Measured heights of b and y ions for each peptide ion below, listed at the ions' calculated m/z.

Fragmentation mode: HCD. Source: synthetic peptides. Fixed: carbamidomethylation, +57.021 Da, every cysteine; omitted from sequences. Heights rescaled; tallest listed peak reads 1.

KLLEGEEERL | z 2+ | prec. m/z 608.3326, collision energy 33
    m/z=132.102 intensity=0.01 id=y1
    m/z=242.186 intensity=0.11 id=b2
    m/z=271.171 intensity=0.02 id=b5++
    m/z=288.203 intensity=0.07 id=y2
    m/z=355.270 intensity=0.08 id=b3
    m/z=400.213 intensity=0.01 id=b7++
    m/z=417.246 intensity=0.13 id=y3
    m/z=484.313 intensity=0.04 id=b4
    m/z=487.743 intensity=0.01 id=y8++
    m/z=541.334 intensity=0.01 id=b5
    m/z=542.785 intensity=0.03 id=b9++
    m/z=546.288 intensity=0.08 id=y4
    m/z=670.377 intensity=0.01 id=b6
    m/z=675.331 intensity=0.04 id=y5
    m/z=732.352 intensity=0.48 id=y6
    m/z=799.420 intensity=0.02 id=b7
    m/z=861.395 intensity=0.60 id=y7
    m/z=928.462 intensity=0.01 id=b8
    m/z=974.479 intensity=1.00 id=y8
    m/z=1087.563 intensity=0.46 id=y9

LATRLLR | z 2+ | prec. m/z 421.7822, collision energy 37
    m/z=175.119 intensity=1.00 id=y1
    m/z=185.128 intensity=0.19 id=b2
    m/z=279.198 intensity=0.04 id=y4++
    m/z=288.203 intensity=0.09 id=y2
    m/z=329.722 intensity=0.08 id=y5++
    m/z=365.240 intensity=0.08 id=y6++
    m/z=401.287 intensity=0.16 id=y3
    m/z=442.277 intensity=0.21 id=b4
    m/z=555.361 intensity=0.70 id=b5

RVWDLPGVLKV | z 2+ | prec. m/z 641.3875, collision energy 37
    m/z=118.086 intensity=0.01 id=y1
    m/z=246.181 intensity=0.44 id=y2
    m/z=256.177 intensity=0.02 id=b2
    m/z=335.687 intensity=0.01 id=b5++
    m/z=359.265 intensity=0.07 id=y3
    m/z=384.214 intensity=0.01 id=b6++
    m/z=412.724 intensity=0.02 id=b7++
    m/z=442.256 intensity=0.03 id=b3
    m/z=515.355 intensity=0.01 id=y5
    m/z=557.283 intensity=1.00 id=b4
    m/z=612.408 intensity=0.03 id=y6
    m/z=670.367 intensity=0.50 id=b5
    m/z=725.492 intensity=0.01 id=y7
    m/z=767.420 intensity=0.02 id=b6
    m/z=824.441 intensity=0.93 id=b7
    m/z=923.510 intensity=0.68 id=b8
    m/z=1036.594 intensity=0.27 id=b9
    m/z=1164.689 intensity=0.01 id=b10

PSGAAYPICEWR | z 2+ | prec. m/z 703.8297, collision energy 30
    m/z=175.119 intensity=0.07 id=y1
    m/z=185.092 intensity=0.13 id=b2
    m/z=242.114 intensity=0.20 id=b3
    m/z=313.151 intensity=0.29 id=b4
    m/z=361.198 intensity=0.12 id=y2
    m/z=384.188 intensity=0.25 id=b5
    m/z=430.708 intensity=0.06 id=y6++
    m/z=512.239 intensity=0.02 id=y7++
    m/z=547.251 intensity=0.15 id=b6
    m/z=650.271 intensity=0.06 id=y4
    m/z=763.356 intensity=0.03 id=y5
    m/z=860.408 intensity=1.00 id=y6
    m/z=1023.472 intensity=0.36 id=y7
    m/z=1094.509 intensity=0.21 id=y8
    m/z=1165.546 intensity=0.04 id=y9
    m/z=1222.567 intensity=0.13 id=y10
    m/z=1309.599 intensity=0.17 id=y11

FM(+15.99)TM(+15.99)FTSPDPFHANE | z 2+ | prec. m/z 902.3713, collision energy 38
    m/z=148.060 intensity=0.03 id=y1
    m/z=262.103 intensity=0.04 id=y2
    m/z=295.111 intensity=0.85 id=b2
    m/z=333.140 intensity=0.03 id=y3
    m/z=396.159 intensity=0.51 id=b3
    m/z=463.704 intensity=0.02 id=y8++
    m/z=470.199 intensity=0.97 id=y4
    m/z=543.194 intensity=0.08 id=b4
    m/z=617.268 intensity=0.12 id=y5
    m/z=631.278 intensity=0.03 id=y11++
    m/z=690.263 intensity=0.02 id=b5
    m/z=714.321 intensity=1.00 id=y6
    m/z=829.348 intensity=0.07 id=y7
    m/z=926.400 intensity=0.30 id=y8
    m/z=1013.432 intensity=0.17 id=y9
    m/z=1114.480 intensity=0.14 id=y10
    m/z=1261.548 intensity=0.09 id=y11

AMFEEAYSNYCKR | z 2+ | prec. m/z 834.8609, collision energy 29
    m/z=175.119 intensity=0.35 id=y1
    m/z=203.085 intensity=0.44 id=b2
    m/z=303.214 intensity=0.04 id=y2
    m/z=350.153 intensity=0.25 id=b3
    m/z=463.245 intensity=0.17 id=y3
    m/z=479.196 intensity=0.16 id=b4
    m/z=495.727 intensity=0.04 id=y7++
    m/z=531.245 intensity=0.04 id=y8++
    m/z=595.767 intensity=0.12 id=y9++
    m/z=608.238 intensity=0.10 id=b5
    m/z=626.308 intensity=0.13 id=y4
    m/z=660.288 intensity=0.22 id=y10++
    m/z=679.276 intensity=0.12 id=b6
    m/z=733.822 intensity=0.57 id=y11++
    m/z=740.351 intensity=0.25 id=y5
    m/z=799.342 intensity=0.14 id=y12++
    m/z=827.383 intensity=0.84 id=y6
    m/z=990.446 intensity=1.00 id=y7
    m/z=1061.483 intensity=0.83 id=y8
    m/z=1190.526 intensity=0.67 id=y9
    m/z=1319.568 intensity=0.45 id=y10
    m/z=1466.637 intensity=0.29 id=y11

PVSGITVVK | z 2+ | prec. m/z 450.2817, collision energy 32
    m/z=147.113 intensity=0.24 id=y1
    m/z=197.128 intensity=0.34 id=b2
    m/z=246.181 intensity=0.18 id=y2
    m/z=284.160 intensity=0.06 id=b3
    m/z=341.182 intensity=0.22 id=b4
    m/z=345.250 intensity=0.08 id=y3
    m/z=446.297 intensity=0.12 id=y4
    m/z=454.266 intensity=0.05 id=b5
    m/z=555.314 intensity=0.08 id=b6
    m/z=559.381 intensity=0.02 id=y5
    m/z=616.403 intensity=0.11 id=y6
    m/z=654.382 intensity=0.03 id=b7
    m/z=703.435 intensity=1.00 id=y7
    m/z=753.451 intensity=0.01 id=b8
    m/z=802.503 intensity=0.32 id=y8

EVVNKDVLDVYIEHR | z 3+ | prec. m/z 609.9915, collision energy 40
    m/z=175.119 intensity=0.67 id=y1
    m/z=229.118 intensity=0.35 id=b2
    m/z=277.656 intensity=0.05 id=y4++
    m/z=312.178 intensity=1.00 id=y2
    m/z=328.187 intensity=0.13 id=b3
    m/z=359.188 intensity=0.08 id=y5++
    m/z=441.220 intensity=0.65 id=y3
    m/z=442.230 intensity=0.07 id=b4
    m/z=554.305 intensity=0.84 id=y4
    m/z=556.303 intensity=0.13 id=b10++
    m/z=570.325 intensity=0.09 id=b5
    m/z=685.352 intensity=0.34 id=b6
    m/z=693.872 intensity=0.02 id=y11++
    m/z=717.368 intensity=0.93 id=y5
    m/z=784.420 intensity=0.22 id=b7
    m/z=816.436 intensity=0.42 id=y6
    m/z=931.463 intensity=0.47 id=y7
    m/z=1012.531 intensity=0.09 id=b9
    m/z=1044.547 intensity=0.24 id=y8
    m/z=1111.599 intensity=0.02 id=b10
    m/z=1143.616 intensity=0.12 id=y9
    m/z=1258.643 intensity=0.14 id=y10

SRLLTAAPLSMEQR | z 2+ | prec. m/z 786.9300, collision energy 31
    m/z=175.119 intensity=1.00 id=y1
    m/z=244.140 intensity=0.15 id=b2
    m/z=303.178 intensity=0.93 id=y2
    m/z=642.393 intensity=0.10 id=b6
    m/z=713.430 intensity=0.25 id=b7
    m/z=860.429 intensity=0.47 id=y7
    m/z=931.467 intensity=0.33 id=y8
    m/z=1002.504 intensity=0.29 id=y9
    m/z=1103.551 intensity=0.14 id=y10
    m/z=1270.682 intensity=0.52 id=b12
    m/z=1329.719 intensity=0.36 id=y12

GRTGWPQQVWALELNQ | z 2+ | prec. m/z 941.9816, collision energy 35
    m/z=147.076 intensity=0.72 id=y1
    m/z=214.130 intensity=0.12 id=b2
    m/z=261.119 intensity=0.93 id=y2
    m/z=372.199 intensity=0.20 id=b4
    m/z=374.203 intensity=0.10 id=y3
    m/z=456.228 intensity=0.27 id=b8++
    m/z=505.762 intensity=0.21 id=b9++
    m/z=558.278 intensity=1.00 id=b5
    m/z=598.802 intensity=0.39 id=b10++
    m/z=634.320 intensity=0.59 id=b11++
    m/z=655.331 intensity=0.08 id=b6
    m/z=690.862 intensity=0.11 id=b12++
    m/z=755.383 intensity=0.24 id=b13++
    m/z=783.390 intensity=0.34 id=b7
    m/z=911.448 intensity=0.65 id=b8
    m/z=1010.517 intensity=0.85 id=b9
    m/z=1196.596 intensity=0.39 id=b10
    m/z=1267.633 intensity=0.50 id=b11
    m/z=1380.717 intensity=0.27 id=b12
    m/z=1509.760 intensity=0.69 id=b13
    m/z=1622.844 intensity=0.06 id=b14

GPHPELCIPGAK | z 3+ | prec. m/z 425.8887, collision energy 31
    m/z=147.113 intensity=0.10 id=y1
    m/z=155.081 intensity=0.11 id=b2
    m/z=186.616 intensity=0.18 id=y4++
    m/z=218.150 intensity=0.11 id=y2
    m/z=275.171 intensity=0.21 id=y3
    m/z=292.140 intensity=0.12 id=b3
    m/z=316.164 intensity=0.08 id=b6++
    m/z=372.224 intensity=1.00 id=y4
    m/z=389.193 intensity=0.01 id=b4
    m/z=396.179 intensity=0.06 id=b7++
    m/z=485.308 intensity=0.08 id=y5
    m/z=518.236 intensity=0.13 id=b5
    m/z=631.320 intensity=0.24 id=b6
    m/z=645.339 intensity=0.06 id=y6
    m/z=791.350 intensity=0.35 id=b7
    m/z=904.435 intensity=0.01 id=b8

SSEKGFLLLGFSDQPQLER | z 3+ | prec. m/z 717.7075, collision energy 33
    m/z=175.071 intensity=0.03 id=b2
    m/z=175.119 intensity=0.23 id=y1
    m/z=304.162 intensity=0.10 id=y2
    m/z=321.682 intensity=0.14 id=y5++
    m/z=417.246 intensity=0.11 id=y3
    m/z=545.304 intensity=0.09 id=y4
    m/z=636.299 intensity=0.11 id=b6
    m/z=642.357 intensity=1.00 id=y5
    m/z=749.383 intensity=0.34 id=b7
    m/z=770.416 intensity=0.32 id=y6
    m/z=862.467 intensity=0.45 id=b8
    m/z=885.442 intensity=0.30 id=y7
    m/z=972.474 intensity=0.42 id=y8
    m/z=975.551 intensity=0.11 id=b9
    m/z=1032.572 intensity=0.24 id=b10
    m/z=1119.543 intensity=0.15 id=y9
    m/z=1176.564 intensity=0.36 id=y10
    m/z=1289.648 intensity=0.05 id=y11